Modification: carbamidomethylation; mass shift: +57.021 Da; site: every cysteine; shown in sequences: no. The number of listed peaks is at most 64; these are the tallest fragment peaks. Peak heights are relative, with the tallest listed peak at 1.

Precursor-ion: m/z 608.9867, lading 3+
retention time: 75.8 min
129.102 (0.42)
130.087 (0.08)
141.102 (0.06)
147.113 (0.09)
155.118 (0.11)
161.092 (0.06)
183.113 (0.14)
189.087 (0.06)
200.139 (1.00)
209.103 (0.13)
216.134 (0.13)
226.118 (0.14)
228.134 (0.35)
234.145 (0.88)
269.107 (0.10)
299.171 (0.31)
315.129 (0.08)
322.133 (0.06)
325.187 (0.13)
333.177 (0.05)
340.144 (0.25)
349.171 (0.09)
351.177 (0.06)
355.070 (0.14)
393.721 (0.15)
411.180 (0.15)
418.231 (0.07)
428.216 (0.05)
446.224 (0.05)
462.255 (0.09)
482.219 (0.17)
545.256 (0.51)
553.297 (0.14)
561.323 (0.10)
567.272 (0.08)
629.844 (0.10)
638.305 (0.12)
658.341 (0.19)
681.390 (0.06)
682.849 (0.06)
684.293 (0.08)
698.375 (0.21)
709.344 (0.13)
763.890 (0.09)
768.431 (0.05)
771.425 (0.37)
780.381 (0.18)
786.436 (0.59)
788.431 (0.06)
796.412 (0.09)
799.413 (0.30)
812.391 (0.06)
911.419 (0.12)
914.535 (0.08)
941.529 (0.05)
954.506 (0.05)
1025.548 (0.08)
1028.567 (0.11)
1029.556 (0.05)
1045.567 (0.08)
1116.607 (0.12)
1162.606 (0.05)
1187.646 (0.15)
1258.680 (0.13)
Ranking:
  NIAMHAAAMKPQVLDSK, almost certain, 99%
Modifications: none
Formula: C78H133N23O23S2
Error: -0.2 ppm
Matched intensity: 72%
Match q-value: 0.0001
Protein's organism: Helicobacter pylori
Precursor neutral mass: 1823.938 Da
Fragment matches:
| m/z | ion |
|---|---|
| 147.113 | y1 |
| 234.145 | y2 |
| 349.171 | y3 |
| 462.255 | y4 |
| 561.323 | y5 |
| 786.436 | y7 |
| 393.721 | y7++ |
| 914.535 | y8 |
| 1045.567 | y9 |
| 1116.607 | y10 |
| 1187.646 | y11 |
| 1258.680 | y12 |
| 629.844 | y12++ |
| 698.375 | y13++ |
| 763.890 | y14++ |
| 799.413 | y15++ |
| 228.134 | b2 |
| 299.171 | b3 |
| 567.272 | b5 |
| 638.305 | b6 |
| 709.344 | b7 |
| 780.381 | b8 |
| 911.419 | b9 |
| 796.412 | b15++ |
| 129.102 | y1-H2O |
| 130.087 | y1-NH3 |
| 216.134 | y2-H2O |
| 768.431 | y7-H2O |
| 200.139 | a2 |
| 209.103 | internal-HA |
| 226.118 | internal-PQ |
| 269.107 | internal-MH |
| 325.187 | internal-PQV |
| 340.144 | internal-AMH |
| 351.177 | internal-HAAA |
| 411.180 | internal-AMHA |
| 553.297 | internal-PQVLD |

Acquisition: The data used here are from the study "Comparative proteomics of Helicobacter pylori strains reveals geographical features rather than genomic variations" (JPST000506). Conditions of this sample: organism: Helicobacter pylori. Digestion protease: trypsin.